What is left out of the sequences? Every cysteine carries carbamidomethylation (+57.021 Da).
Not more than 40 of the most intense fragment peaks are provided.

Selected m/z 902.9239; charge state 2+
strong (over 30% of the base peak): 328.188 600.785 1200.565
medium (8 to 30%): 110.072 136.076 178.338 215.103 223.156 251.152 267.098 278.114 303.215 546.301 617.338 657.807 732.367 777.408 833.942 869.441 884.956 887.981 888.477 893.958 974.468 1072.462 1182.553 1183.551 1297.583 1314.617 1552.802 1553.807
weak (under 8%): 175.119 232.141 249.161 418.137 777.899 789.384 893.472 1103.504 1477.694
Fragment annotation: 303.215 [y2 +RK] | 546.301 [y4 +QD] | 789.384 [y6 +QD] | 974.468 [y8 +GQ] | 1103.504 [y9 +E] | 1200.565 [y10 +P] | 600.785 [y10^2] | 1314.617 [y11 +N] | 657.807 [y11^2] | 215.103 [b2 +VD] | 328.188 [b3 +L] | 1182.553 [y10-18] | 1297.583 [y11-17] | 278.114 [internal YN] | 136.076 [Imm-Y] | 1183.551 [y10-18 13C]
Likeliest peptide: VDLYNPEGQQDQDRK
ID confidence: 0.99
Chemical formula: C75H117N23O29; Calculated mass: 1803.8388 Da; Error: -3.0 ppm; Backbone bonds with an ion: 9 of 14; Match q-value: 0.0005; Species: Homo sapiens; Precursor neutral mass: 1803.833 Da

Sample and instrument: Sample origin: Homo sapiens. Recorded for this sample: material: sperm; extract: acid-extracted protamines, gel bands of protamine 1 and 2. Proteolysis was carried out with trypsin. Mass spectrometer: Orbitrap Fusion Lumos.